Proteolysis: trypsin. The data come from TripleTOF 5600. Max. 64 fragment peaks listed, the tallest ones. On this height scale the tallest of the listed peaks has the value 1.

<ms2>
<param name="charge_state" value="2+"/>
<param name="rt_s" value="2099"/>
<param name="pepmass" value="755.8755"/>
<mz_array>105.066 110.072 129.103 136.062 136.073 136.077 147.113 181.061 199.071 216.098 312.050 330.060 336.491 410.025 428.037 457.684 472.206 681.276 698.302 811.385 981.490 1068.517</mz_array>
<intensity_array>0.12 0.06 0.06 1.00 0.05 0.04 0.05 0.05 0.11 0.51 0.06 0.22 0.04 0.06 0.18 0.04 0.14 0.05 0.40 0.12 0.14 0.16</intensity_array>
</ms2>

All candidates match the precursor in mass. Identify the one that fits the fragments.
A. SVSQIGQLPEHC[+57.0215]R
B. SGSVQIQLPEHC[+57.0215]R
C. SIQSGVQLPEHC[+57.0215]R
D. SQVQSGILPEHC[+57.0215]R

Best fit: D
Matching the b and y ions to the spectrum gives 3 for A, 3 for B, 3 for C and 6 for D.

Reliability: very high, 99%
Explained peaks: y3 472.206 | y5 698.302 | y6 811.385 | y8 981.490 | y9 1068.517 | b2 216.098 | y5-17 681.276 | b2-17 199.071 | Imm-H 110.072